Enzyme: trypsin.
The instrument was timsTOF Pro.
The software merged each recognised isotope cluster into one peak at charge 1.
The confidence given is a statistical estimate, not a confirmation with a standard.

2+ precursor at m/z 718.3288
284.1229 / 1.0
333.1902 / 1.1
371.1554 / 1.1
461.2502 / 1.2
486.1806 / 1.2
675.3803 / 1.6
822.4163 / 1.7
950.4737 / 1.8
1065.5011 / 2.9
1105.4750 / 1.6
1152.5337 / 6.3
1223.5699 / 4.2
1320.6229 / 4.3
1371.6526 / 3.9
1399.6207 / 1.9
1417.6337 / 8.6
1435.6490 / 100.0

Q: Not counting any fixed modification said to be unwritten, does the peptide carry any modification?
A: Yes (oxidation on M7 and hydroxyisobutyrylation on K8).

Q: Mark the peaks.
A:
ion	m/z
b3	284.12
y2	333.19
b4	371.16
y3	461.25
b5	486.18
y4	675.38
y5	822.42
y6	950.47
y7	1065.50
y8	1152.53
y9	1223.57
y10	1320.62
p	1435.65

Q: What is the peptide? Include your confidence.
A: DPASDQM[+15.9949]K[+86.0368]QWK
Posterior probability: 90%

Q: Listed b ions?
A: b3, b4 and b5.

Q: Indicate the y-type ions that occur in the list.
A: y2, y3, y4, y5, y6, y7, y8, y9 and y10.

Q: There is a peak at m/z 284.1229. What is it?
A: The peak at m/z 284.1229 is assigned to b3, which represents the first 3 residues (DPA), charge 1+.

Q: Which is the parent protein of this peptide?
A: Catalase (Cat, P24270), residues 6 to 16.